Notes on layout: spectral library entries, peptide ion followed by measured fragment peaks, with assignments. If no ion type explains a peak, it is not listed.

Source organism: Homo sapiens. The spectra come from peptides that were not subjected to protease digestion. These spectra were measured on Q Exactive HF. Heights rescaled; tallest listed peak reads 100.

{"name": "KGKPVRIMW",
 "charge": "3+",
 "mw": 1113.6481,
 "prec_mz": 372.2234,
 "mz_values": [84.081, 86.097, 104.053, 159.092, 169.097, 186.124, 205.097, 605.326, 649.414, 666.440, 801.445, 893.538],
 "intensity_values": [100, 29, 8, 27, 4, 7, 14, 3, 28, 9, 16, 4],
 "assignment": ["imm(K-NH3)", "imm(L/I)", "imm(M)", "imm(W)", "b2-NH3", "b2", "y1", "y4", "b6-NH3", "b6", "y6", "b8-NH3"]}
Confidence: very strong, 99%

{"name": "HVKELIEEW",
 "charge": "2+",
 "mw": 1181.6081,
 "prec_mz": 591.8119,
 "mz_values": [84.045, 84.081, 86.097, 102.055, 110.072, 159.092, 205.097, 209.140, 231.097, 237.134, 241.082, 243.133, 259.092, 316.129, 371.229, 476.260, 484.313, 485.261, 494.272, 579.362, 607.356, 692.442, 702.428, 720.440, 849.480, 978.522],
 "intensity_values": [17, 21, 100, 26, 53, 36, 71, 41, 11, 43, 5, 11, 9, 61, 4, 18, 5, 3, 12, 16, 27, 56, 4, 23, 28, 6],
 "assignment": ["imm(E-H2O)", "imm(K-NH3)", "imm(L/I)", "imm(E)", "imm(H)", "imm(W)", "y1", "a2", "internal EE-CO", "b2", "internal EE-H2O", "internal EL", "internal EE", "y2-H2O", "internal KEL", "b4-H2O", "internal KELI", "internal ELIE", "b4", "a5", "b5", "a6", "b6-H2O", "b6", "b7", "b8"]}
Confidence: very strong, 99%

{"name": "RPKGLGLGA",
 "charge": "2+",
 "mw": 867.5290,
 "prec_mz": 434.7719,
 "mz_values": [70.066, 84.082, 86.097, 90.056, 147.077, 254.162, 352.733, 361.738, 382.257, 390.248, 425.766, 524.368, 552.364, 581.389, 609.383, 694.474, 722.468, 761.479, 868.540],
 "intensity_values": [68, 15, 60, 8, 31, 6, 2, 3, 3, 5, 7, 3, 8, 10, 16, 100, 8, 10, 93],
 "assignment": ["imm(P)", "imm(K-NH3)", "imm(L/I)", "y1", "y2", "b2", "b7-H2O++", "b7++", "b3", "b8++", "p-H2O++", "a5", "b5", "a6", "b6", "a7", "b7", "b8-H2O", "p"]}
Confidence: very strong, 99%

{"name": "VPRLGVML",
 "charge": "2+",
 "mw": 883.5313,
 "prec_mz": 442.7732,
 "mz_values": [70.066, 72.082, 86.097, 104.054, 129.103, 132.102, 157.098, 169.134, 197.129, 245.132, 263.143, 353.230, 495.341, 506.309, 523.336, 594.410, 605.378, 622.405, 654.377, 688.417, 725.451, 753.445, 785.471],
 "intensity_values": [12, 63, 63, 86, 1, 67, 2, 3, 1, 1, 26, 3, 2, 2, 34, 61, 1, 100, 19, 5, 24, 30, 28],
 "assignment": ["imm(P)", "imm(V)", "imm(L/I)", "imm(M)", "internal GV-CO", "y1", "internal GV", "a2", "b2", "y2-H2O", "y2", "b3", "a5", "b5-NH3", "b5", "a6", "b6-NH3", "b6", "internal PRLGVM", "y6", "a7", "b7", "y7"]}
Confidence: very strong, 99%